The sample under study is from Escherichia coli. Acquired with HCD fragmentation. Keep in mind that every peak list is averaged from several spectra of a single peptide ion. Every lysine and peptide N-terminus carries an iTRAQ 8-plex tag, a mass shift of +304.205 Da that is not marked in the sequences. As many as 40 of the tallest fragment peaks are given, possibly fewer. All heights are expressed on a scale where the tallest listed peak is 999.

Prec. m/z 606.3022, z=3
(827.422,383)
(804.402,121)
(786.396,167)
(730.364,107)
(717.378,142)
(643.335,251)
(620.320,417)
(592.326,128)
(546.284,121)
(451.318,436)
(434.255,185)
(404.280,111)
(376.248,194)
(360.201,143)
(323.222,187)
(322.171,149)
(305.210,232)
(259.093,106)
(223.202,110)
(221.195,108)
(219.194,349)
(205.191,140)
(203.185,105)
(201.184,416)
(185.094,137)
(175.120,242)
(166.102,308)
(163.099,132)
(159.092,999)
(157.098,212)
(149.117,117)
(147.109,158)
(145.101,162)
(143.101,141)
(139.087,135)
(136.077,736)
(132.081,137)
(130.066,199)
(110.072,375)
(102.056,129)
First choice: EGEPSWPSPWGAGR, probability 0.99
PTMs: only the fixed ones
Theoretical neutral mass: 1815.8847 Da
Share of listed intensity explained: 43%
Backbone bonds with an ion: 10 of 13
Species: Escherichia coli
Fragment matches: 102.056 = Imm-E | 159.092 = Imm-W | 175.120 = y1 | 305.210 = intact tag | 322.171 = y6^2 | 360.201 = y4 | 434.255 = b1 | 546.284 = y5 | 592.326 = a3 | 620.320 = b3 | 643.335 = y6 | 717.378 = b4 | 730.364 = y7 | 786.396 = b5-H2O | 804.402 = b5 | 827.422 = y8